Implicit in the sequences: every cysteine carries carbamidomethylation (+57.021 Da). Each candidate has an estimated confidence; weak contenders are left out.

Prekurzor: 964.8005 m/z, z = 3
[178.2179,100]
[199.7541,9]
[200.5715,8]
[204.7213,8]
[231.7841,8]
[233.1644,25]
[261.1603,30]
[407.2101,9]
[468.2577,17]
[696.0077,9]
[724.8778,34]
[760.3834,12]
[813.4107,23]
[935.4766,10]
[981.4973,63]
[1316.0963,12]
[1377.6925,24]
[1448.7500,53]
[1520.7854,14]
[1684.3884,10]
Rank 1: FLVEDYCFADLAPQK[GG]PAPPLDTDR (60%); or anything else (40%)
Neutral mass: 2891.380 Da
Fragment ions:
* 233.16 = a2+
* 261.16 = b2+
* 407.21 = y7++
* 468.26 = PQK[GG] internal
* 724.88 = y12++
* 813.41 = y7+
* 981.50 = y9+
* 1448.75 = y12+

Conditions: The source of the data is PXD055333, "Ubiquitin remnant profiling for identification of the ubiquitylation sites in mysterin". The sample derives from Homo sapiens. Sample details: strain: HEK293T; material: cells; genotype: mysterin RZ finger mutant (H4509A) overexpression; extract: K-ε-GG ubiquitin remnant peptide enrichment. Protease used: trypsin. The instrument was Orbitrap Fusion Lumos, and the fragmentation method was HCD.